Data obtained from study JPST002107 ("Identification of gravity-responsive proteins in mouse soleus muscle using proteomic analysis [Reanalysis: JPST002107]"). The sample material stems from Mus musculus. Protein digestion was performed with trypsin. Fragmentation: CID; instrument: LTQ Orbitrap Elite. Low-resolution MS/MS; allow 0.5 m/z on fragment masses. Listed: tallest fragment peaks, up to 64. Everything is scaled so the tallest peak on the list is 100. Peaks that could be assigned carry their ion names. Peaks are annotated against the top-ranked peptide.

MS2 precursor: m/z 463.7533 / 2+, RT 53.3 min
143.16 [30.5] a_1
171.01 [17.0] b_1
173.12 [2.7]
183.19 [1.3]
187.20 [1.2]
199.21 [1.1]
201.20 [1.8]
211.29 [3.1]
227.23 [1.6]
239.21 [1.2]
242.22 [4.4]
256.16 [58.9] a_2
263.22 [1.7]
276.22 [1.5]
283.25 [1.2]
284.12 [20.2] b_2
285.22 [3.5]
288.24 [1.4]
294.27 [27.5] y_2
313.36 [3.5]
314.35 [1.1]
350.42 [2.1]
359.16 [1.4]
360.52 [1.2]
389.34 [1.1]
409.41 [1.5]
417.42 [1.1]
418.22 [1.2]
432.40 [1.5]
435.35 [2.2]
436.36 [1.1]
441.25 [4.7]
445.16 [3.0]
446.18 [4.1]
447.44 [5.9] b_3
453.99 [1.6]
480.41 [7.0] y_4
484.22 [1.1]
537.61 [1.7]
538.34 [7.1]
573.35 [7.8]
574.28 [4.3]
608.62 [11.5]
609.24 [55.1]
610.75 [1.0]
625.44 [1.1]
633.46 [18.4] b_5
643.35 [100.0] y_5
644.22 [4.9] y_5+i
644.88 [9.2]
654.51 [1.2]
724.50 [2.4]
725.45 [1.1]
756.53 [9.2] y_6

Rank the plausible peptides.
(cam)-ILYADFK - 90%

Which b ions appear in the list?
b1, b2, b3 and b5.

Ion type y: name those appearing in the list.
y2, y4, y5 and y6.

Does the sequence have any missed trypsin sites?
There are none.